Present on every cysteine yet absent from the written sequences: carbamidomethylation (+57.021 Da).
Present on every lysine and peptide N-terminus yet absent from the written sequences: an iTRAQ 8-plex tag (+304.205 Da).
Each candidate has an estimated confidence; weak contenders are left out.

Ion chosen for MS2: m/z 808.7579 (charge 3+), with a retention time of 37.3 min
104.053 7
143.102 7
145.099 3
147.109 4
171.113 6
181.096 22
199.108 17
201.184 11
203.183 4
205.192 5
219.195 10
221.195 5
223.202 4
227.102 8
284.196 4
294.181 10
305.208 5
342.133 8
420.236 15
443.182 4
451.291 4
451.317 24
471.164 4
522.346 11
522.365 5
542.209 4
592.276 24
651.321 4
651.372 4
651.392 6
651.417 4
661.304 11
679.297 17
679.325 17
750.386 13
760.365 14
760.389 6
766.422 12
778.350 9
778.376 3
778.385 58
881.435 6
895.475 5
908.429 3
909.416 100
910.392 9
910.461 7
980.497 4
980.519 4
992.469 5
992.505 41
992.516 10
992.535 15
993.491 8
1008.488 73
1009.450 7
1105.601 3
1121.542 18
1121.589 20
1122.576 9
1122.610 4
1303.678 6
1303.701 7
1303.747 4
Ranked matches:
1. DGDSVMVLPTIPEDEAK (secure, 99%)
Modifications: only the fixed ones | Theoretical neutral mass: 2423.2715 Da | Backbone bonds with an ion: 14 of 16 | Protein match: Peroxiredoxin-6 (PRDX6, A0ABI7WE97) | Location: 205-221 | Protein's organism: Felis catus | Observed mass: 2423.252 Da | Residues the ladder does not order: G2-D3, P9-T10
Peak labels: immonium M 104.05; int PT-CO 171.11; int PT-H2O 181.10; int PT 199.11; int PE 227.10; b1 420.24; y1 451.32; y2 522.35; int PEDEA 542.21; b3 592.28; a4 651.32; y3 651.39; b4-H2O 661.30; b4 679.33; a5 750.39; b5-H2O 760.39; y4 766.42; b5 778.39; a6 881.44; y5 895.48; b6 909.42; a7 980.50; y6 992.52; b7 1008.49; y7 1105.60; b8 1121.59; y9 1303.70

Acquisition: Sample source (organism): Felis catus. The sample: time: 7 days post-infection. Protein cleavage by trypsin. Instrument: TripleTOF 5600.